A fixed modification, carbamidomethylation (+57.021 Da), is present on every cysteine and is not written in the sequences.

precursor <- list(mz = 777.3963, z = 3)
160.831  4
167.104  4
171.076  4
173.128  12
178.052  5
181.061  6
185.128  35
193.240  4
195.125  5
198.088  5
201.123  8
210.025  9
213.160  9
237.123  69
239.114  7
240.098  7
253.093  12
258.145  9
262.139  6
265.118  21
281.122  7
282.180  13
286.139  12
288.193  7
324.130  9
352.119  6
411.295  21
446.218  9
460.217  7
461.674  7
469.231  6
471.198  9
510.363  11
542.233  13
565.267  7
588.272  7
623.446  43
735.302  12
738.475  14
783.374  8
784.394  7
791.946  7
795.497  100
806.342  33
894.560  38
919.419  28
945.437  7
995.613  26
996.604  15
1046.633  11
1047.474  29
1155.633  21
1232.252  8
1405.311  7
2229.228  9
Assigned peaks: 185.128 -> y1 +R[Label:13C(6)15N(4)] | 411.295 -> y3 +LL | 510.363 -> y4 +V | 623.446 -> y5 +I | 738.475 -> y6 +D | 795.497 -> y7 +G | 894.560 -> y8 +V | 995.613 -> y9 +T | 1155.633 -> y10 +C | 265.118 -> b2 +TY | 735.302 -> b6 | 806.342 -> b7 +A | 919.419 -> b8 +L | 460.217 -> b8++ | 1047.474 -> b9 +Q | 588.272 -> b10++ +Q | 237.123 -> a2 | 173.128 -> internal TV-CO | 201.123 -> internal TV | 213.160 -> internal IV | 253.093 -> internal HD | 258.145 -> internal TVG | 286.139 -> internal GDI | 324.130 -> internal AHD | 471.198 -> internal FAHD
Best match: TYFAHDALQQCTVGDIVLLR[Label:13C(6)15N(4)]
Assignment confidence: very high, 99%
Modifications: a heavy SILAC label on R20
Elemental formula: C97[13C]6H162N24[15N]4O31S
Bond coverage: 14 of 19
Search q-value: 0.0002
Protein: Small ribosomal subunit protein uS17m (MRPS17, Q9Y2R5)

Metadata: The analysed material came from Homo sapiens. Conditions of this sample: strain: HEK293; material: cells; extract: streptavidin pulldown; silac mix: light naive cells vs heavy SBP-tagged eIF4A1-expressing cells. enzyme=trypsin. The spectra were recorded on Q Exactive.